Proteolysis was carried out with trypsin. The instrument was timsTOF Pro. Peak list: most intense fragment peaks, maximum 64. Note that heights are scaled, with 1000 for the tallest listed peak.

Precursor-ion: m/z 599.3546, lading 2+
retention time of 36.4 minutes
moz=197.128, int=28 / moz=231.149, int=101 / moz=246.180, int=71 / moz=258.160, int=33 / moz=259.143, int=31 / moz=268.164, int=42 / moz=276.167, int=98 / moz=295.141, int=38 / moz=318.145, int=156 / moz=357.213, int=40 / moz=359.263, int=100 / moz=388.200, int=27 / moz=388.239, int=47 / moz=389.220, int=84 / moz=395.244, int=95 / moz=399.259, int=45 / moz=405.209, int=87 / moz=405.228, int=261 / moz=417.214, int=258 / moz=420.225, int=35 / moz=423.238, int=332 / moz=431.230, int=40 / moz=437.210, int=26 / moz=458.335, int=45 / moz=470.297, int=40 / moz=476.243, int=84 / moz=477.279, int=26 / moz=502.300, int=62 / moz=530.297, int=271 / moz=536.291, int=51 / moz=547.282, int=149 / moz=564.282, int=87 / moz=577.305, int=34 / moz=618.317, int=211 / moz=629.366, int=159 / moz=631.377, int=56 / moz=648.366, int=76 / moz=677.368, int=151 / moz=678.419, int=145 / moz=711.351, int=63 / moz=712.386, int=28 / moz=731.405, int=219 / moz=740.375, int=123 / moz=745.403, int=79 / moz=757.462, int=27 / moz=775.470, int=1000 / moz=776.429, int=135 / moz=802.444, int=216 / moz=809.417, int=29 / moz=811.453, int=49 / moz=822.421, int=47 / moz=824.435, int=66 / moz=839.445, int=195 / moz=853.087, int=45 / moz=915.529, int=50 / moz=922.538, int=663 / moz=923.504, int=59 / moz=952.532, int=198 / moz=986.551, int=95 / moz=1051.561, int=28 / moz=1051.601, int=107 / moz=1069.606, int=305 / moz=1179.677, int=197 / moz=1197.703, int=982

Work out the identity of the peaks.
775.470,y7
1197.703,parent
922.538,y8
423.238,b3
1069.606,y9
530.297,internal PGYVL
405.228,b3-H2O
417.214,internal PGYV
952.532,b8
839.445,b7
629.366,internal PGYVLV
318.145,internal PGY
678.419,y6
740.375,b6
1051.601,b9
359.263,y3
276.167,b2
395.244,a3
246.180,y2
811.453,a7
822.421,b7-NH3
388.239,y7²⁺
458.335,y4
295.141,internal FF
420.225,b7²⁺
577.305,b5
258.160,b2-H2O
259.143,b2-NH3

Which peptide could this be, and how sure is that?
KFFPGYVLVK
Estimated confidence: confident